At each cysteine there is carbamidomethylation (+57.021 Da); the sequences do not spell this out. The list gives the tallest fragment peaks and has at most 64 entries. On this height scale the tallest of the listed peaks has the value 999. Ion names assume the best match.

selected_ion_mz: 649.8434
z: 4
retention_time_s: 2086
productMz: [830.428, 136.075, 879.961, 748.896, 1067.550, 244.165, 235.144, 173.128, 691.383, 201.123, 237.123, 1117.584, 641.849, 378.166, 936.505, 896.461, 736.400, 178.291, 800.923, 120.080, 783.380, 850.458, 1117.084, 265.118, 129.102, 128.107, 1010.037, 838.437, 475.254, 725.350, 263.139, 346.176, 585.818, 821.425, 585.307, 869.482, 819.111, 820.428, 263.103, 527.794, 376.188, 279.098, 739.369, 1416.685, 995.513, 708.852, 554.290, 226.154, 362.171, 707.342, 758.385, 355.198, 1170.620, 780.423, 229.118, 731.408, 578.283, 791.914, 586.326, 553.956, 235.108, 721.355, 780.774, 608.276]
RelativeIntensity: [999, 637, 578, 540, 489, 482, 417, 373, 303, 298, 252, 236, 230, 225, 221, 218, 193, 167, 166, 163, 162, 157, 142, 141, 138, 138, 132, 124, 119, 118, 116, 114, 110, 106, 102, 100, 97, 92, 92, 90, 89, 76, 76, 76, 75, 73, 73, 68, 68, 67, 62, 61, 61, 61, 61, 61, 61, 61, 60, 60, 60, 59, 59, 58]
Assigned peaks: y2 = 244.165, y8(2+) = 527.794, y9(2+) = 585.307, y10(2+) = 641.849, y11(2+) = 691.383, y12(2+) = 748.896, y13(2+) = 830.428, y13(3+) = 553.956, y14(2+) = 879.961, y15(2+) = 936.505, y16(2+) = 1010.037, y17(2+) = 1067.550, y18(2+) = 1117.084, b2 = 201.123, b5 = 578.283, b6 = 725.350, b7 = 838.437, y1-H2O = 129.102, y2-H2O = 226.154, y3-H2O = 355.198, y13-H2O(2+) = 821.425, b3-H2O = 346.176, b6-H2O = 707.342, b7-H2O = 820.428, a2 = 173.128, int. LD = 229.118, int. DF-CO = 235.108, int. YV-CO = 235.144, int. TY-CO = 237.123, int. DF = 263.103, int. YV = 263.139, int. TY = 265.118, int. YD = 279.098, int. VDF = 362.171, int. DFL = 376.188, int. YVD = 378.166, int. VDFL = 475.254, immonium F = 120.080, immonium Y = 136.075, y13(3+) isotope = 554.290, y18(2+) isotope = 1117.584
Sequence: VTYVDFLVYDVLDQHRIFEPK
Certainty: 0.99
Elemental formula: C123H182N28O34 | Calculated mass: 2595.3373 Da | Precursor error: +2.8 ppm | Intensity explained: 79% | Bonds covered: 13 of 20 | Protein match: Glutathione S-transferase Mu 2 (Gstm2, P15626) | Species: Mus musculus | Measured neutral mass: 2595.344 Da | Stretches of unproven order: V1-T2, Q14-E19, P20-K21

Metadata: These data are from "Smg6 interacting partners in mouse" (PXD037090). The sample comes from Mus musculus. Sample details: material: chromatoid body from testis; genotype: Smg6 germ-cell conditional knockout (Ngn3-Cre); extract: DDX4 immunoprecipitation (chromatoid body isolation). Proteolysis was carried out with trypsin. Instrument: LTQ Orbitrap Elite, HCD.